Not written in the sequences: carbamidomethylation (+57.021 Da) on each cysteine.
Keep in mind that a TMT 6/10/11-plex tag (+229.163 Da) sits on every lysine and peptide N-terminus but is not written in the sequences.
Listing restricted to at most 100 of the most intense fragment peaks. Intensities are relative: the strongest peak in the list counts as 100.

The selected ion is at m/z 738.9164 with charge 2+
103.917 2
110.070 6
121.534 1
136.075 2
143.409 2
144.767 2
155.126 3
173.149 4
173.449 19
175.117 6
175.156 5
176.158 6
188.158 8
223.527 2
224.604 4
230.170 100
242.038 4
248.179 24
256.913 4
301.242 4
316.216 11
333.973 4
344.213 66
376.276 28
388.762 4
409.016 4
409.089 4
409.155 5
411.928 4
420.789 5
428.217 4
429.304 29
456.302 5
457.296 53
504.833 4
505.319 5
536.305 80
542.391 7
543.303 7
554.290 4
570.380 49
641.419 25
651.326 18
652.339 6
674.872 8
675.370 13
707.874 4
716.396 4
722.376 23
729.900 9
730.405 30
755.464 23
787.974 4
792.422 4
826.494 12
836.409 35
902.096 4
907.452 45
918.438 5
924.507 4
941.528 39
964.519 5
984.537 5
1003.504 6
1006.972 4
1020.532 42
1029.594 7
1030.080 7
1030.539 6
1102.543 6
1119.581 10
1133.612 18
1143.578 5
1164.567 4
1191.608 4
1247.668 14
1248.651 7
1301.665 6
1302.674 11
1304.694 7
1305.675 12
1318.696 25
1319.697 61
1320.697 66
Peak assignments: 230.170 cleaved tag | 536.305 y2 | 344.213 b1 | 457.296 b2 | 570.380 b3 | 907.452 y6 | 1020.532 y7 | 941.528 b7 | 836.409 y5 | 730.405 precursor-NH3(2+) | 429.304 a2 | 376.276 y1 | 641.419 b4 | 722.376 y4 | 755.464 b5 | 1133.612 y8 | 651.326 y3 | 826.494 b6 | 316.216 a1 | 729.900 precursor-H2O(2+) | 542.391 a3 | 1003.504 y7-NH3 | 924.507 b7-NH3
Shortlist:
1. NILANADCK | confident, 99%
Modifications: only the fixed ones | Elemental formula: C57[13C]8H111N15[15N]2O19S | Calculated mass: 1475.8172 Da | Mass error: +0.7 ppm | Matched intensity: 61% | Bond coverage: 8 of 8 | Measured neutral mass: 1475.818 Da | Order taken from the database: none

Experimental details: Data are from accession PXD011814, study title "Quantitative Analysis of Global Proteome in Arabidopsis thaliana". The material is from Arabidopsis thaliana. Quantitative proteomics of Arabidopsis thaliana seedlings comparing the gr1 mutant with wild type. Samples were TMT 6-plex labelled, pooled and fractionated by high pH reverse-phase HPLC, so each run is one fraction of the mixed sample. Experimental condition: material: seedling. The protease used was trypsin. Recorded with HCD fragmentation (instrument: Q Exactive).